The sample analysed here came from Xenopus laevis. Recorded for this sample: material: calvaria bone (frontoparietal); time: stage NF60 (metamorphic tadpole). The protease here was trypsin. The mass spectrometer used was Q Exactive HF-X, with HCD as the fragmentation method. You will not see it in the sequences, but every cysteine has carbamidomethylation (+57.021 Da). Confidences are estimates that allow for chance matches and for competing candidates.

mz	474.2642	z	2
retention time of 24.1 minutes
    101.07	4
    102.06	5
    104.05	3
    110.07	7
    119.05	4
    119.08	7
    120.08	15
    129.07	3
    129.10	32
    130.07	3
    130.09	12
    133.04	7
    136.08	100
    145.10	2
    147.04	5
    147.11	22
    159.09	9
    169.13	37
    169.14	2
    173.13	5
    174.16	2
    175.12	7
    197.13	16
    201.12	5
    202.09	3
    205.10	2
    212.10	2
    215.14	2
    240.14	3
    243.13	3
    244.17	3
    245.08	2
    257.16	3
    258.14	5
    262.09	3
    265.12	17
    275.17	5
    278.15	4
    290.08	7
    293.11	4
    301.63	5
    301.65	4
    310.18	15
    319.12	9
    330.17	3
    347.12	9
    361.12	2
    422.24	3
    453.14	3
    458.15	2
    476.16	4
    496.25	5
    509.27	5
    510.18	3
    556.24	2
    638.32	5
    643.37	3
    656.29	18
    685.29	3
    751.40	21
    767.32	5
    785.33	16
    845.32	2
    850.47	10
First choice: PVLESFQK (near certain)
Mods: none | Calculated mass: 946.5124 Da | Intensity explained: 38% | Cleavages seen: 7 of 7 | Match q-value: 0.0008 | From protein: Apolipoprotein A-I L homeolog precursor (apoa1.L, Q7ZYS5) | Location: 115-122 | Species: Xenopus laevis | Neutral mass: 946.514 Da
Assigned peaks: 101.07 -> immonium Q | 102.06 -> immonium E | 120.08 -> immonium F | 129.10 -> y1-H2O | 130.09 -> y1-NH3 | 147.11 -> y1 | 169.13 -> a2 | 197.13 -> b2 | 257.16 -> y2-H2O | 258.14 -> y2-NH3 | 275.17 -> y2 | 330.17 -> int(LES) | 422.24 -> y3 | 509.27 -> y4 | 638.32 -> y5 | 751.40 -> y6 | 850.47 -> y7